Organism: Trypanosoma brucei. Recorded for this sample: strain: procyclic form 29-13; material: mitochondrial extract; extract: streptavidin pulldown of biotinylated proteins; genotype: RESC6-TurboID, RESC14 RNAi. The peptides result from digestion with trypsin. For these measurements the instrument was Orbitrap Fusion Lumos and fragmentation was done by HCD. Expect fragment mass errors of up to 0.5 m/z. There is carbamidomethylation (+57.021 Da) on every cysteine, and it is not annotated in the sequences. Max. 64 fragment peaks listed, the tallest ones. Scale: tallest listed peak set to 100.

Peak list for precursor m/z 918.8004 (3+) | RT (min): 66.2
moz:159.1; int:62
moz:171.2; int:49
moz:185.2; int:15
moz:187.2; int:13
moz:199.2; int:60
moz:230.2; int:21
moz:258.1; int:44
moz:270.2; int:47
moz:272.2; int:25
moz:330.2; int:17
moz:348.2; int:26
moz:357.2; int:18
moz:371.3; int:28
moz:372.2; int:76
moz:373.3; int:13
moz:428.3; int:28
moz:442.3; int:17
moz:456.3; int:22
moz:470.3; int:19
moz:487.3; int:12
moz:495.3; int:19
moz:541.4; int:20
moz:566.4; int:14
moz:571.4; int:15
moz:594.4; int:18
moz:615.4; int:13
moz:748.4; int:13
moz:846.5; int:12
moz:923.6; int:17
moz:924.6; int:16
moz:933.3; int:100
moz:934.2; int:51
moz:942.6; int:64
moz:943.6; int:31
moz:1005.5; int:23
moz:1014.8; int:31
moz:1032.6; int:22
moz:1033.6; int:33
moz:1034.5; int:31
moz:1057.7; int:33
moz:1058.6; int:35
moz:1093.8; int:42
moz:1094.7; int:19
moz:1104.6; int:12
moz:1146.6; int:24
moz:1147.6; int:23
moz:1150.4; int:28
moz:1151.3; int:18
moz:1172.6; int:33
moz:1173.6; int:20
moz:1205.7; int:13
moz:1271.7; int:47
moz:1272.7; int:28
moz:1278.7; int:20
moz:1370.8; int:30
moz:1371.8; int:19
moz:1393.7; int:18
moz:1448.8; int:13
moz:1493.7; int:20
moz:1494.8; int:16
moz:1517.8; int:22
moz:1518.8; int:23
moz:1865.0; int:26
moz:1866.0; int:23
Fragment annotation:
159.1 imm W
171.2 a2
199.2 b2
270.2 b3
372.2 y3
373.3 y3 isotope
456.3 b4
470.3 y4-NH3
487.3 y4
541.4 a5
615.4 y5
933.3 y16²⁺
942.6 y8
943.6 y8 isotope
1014.8 y17²⁺
1057.7 y9
1093.8 y19²⁺
1150.4 y20²⁺
1172.6 y10
1173.6 y10 isotope
1271.7 y11
1272.7 y11 isotope
1278.7 y22²⁺
1370.8 y12
1371.8 y12 isotope
1517.8 y13
1518.8 y13 isotope
1865.0 y16
1866.0 y16 isotope
Peptide matches: {"VVAWLASYPSYFVVDDPTEKDPQK": 0.99}
Modified residues: none; Theoretical neutral mass: 2753.3588 Da; Source protein: Uncharacterized protein (Tb06.28P18.1040, Q585M2); Order taken from the database: A6-S7, P9-Y11, P17-E19, P22-K24